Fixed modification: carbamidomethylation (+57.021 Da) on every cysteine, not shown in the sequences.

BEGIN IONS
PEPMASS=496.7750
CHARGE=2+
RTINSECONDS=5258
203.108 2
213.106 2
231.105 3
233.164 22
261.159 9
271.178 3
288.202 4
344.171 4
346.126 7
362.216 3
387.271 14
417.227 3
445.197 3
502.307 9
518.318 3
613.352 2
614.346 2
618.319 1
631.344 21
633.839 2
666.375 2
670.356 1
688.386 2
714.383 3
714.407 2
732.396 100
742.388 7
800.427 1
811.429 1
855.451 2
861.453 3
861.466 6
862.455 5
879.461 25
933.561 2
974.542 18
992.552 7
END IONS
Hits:
#1 LFTEDVIR 99%
Modifications: none; Formula: C45H73N11O14; Monoisotopic mass: 991.5338 Da; Error: +1.6 ppm; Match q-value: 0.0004; Precursor neutral mass: 991.535 Da; Residues whose order the peaks leave open: I7-R8
Labelled peaks: a2 233.164, b2 261.159, y2-NH3 271.178, y2 288.202, TED internal 346.126, y3 387.271, TEDV internal 445.197, y4 502.307, y5 631.344, y6-H2O 714.383, y6 732.396, b7-H2O 800.427, y7-H2O 861.453, y7 879.461

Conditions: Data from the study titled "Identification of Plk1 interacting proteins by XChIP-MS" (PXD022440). Sample: Xenopus laevis. Formaldehyde cross-linked nuclei, sonication, immunoprecipitation with anti-Plk1 or pre-immune serum on protein A Sepharose, short SDS-PAGE, in-gel trypsin digestion; nanoRSLC C18 75 cm, 180 min gradient, TripleTOF 4600, DDA top 20 CID. Sample conditions: material: chromatin immunoprecipitate from sperm nuclei replicated in egg extract; extract: formaldehyde cross-linked chromatin immunoprecipitation, in-gel tryptic digest. Protein digestion was performed with trypsin. Recorded on TripleTOF 4600.